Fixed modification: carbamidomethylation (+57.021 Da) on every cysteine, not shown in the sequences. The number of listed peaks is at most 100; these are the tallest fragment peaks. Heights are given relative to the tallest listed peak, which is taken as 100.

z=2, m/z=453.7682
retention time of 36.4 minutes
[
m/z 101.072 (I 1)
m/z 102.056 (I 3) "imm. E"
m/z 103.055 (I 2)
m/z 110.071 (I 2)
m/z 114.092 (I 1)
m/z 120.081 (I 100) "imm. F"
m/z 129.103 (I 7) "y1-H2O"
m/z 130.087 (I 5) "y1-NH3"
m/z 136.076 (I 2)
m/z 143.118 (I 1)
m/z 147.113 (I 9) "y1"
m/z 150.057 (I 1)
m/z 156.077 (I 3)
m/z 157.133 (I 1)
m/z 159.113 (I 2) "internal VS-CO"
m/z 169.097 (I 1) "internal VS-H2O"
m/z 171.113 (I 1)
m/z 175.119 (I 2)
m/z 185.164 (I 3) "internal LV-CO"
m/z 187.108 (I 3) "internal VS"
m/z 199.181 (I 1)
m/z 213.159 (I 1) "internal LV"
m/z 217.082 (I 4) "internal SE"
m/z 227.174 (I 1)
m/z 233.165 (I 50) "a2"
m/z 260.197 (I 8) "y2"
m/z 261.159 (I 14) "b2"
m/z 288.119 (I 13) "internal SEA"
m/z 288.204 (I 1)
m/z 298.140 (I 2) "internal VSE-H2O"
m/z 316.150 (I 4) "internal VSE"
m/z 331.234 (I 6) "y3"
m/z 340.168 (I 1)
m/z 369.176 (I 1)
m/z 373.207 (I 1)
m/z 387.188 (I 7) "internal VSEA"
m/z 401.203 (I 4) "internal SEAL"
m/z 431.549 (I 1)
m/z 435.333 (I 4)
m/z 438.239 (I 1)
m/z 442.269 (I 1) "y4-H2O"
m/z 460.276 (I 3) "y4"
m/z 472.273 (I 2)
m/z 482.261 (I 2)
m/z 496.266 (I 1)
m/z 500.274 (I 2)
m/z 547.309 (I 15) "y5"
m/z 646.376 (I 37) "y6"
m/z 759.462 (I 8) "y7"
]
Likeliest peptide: FLVSEALK (high, 99%)
Chemical formula: C43H71N9O12
Monoisotopic mass: 905.5222 Da
Mass error: -0.4 ppm
Bonds covered: 7 of 7
Measured neutral mass: 905.522 Da
Order not shown by the fragments: none

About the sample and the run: Enzymatic digestion was performed using trypsin. Acquisition: HCD on Q Exactive HF.